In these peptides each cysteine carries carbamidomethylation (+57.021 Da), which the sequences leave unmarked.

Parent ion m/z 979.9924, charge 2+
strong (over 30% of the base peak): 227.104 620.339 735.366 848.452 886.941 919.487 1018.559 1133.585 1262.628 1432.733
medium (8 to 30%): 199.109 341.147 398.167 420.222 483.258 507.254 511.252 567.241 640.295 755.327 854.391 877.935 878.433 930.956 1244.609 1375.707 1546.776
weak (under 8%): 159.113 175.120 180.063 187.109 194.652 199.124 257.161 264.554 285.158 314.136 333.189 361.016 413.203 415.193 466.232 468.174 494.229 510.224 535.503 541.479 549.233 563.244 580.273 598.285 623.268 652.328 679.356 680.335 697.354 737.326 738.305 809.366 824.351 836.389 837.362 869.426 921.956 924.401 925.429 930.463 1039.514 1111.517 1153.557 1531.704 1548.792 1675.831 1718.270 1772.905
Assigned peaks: {"y1": 175.120, "y3": 333.189, "y4": 420.222, "y5": 507.254, "y6": 620.339, "y7": 735.366, "y8": 848.452, "y9": 919.487, "y10": 1018.559, "y11": 1133.585, "y12": 1262.628, "y13": 1375.707, "y14": 1432.733, "y15": 1546.776, "y16": 1675.831, "y17^2+": 886.941, "y18^2+": 930.463, "b2": 187.109, "b4": 413.203, "b7": 697.354, "y12-18": 1244.609, "y13-18^2+": 679.356, "y17-18^2+": 877.935, "y17-17^2+": 878.433, "b5-17": 510.224, "b6-17": 567.241, "b8-17": 809.366, "b9-17": 924.401, "a2": 159.113, "int. PE-28": 199.109, "int. PE": 227.104, "int. NGL": 285.158, "int. SPE": 314.136, "int. PEN": 341.147, "int. PENG": 398.167, "int. PENGL": 511.252, "int. PENGLE": 640.295}
Rank 1: VSPENGLEDVAIDLSSSAR [confident]
Theoretical neutral mass: 1957.9593 Da | Precursor mass error: +5.6 ppm | Matched intensity: 85% | Bonds covered: 17 of 18 | From protein: Visual system homeobox 1 (VSX1, Q9NZR4) | Protein positions: 315-333 | Precursor neutral mass: 1957.970 Da | Order taken from the database: S17-A18

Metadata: Source species: Homo sapiens. The protease used was trypsin. Ions fragmented via HCD.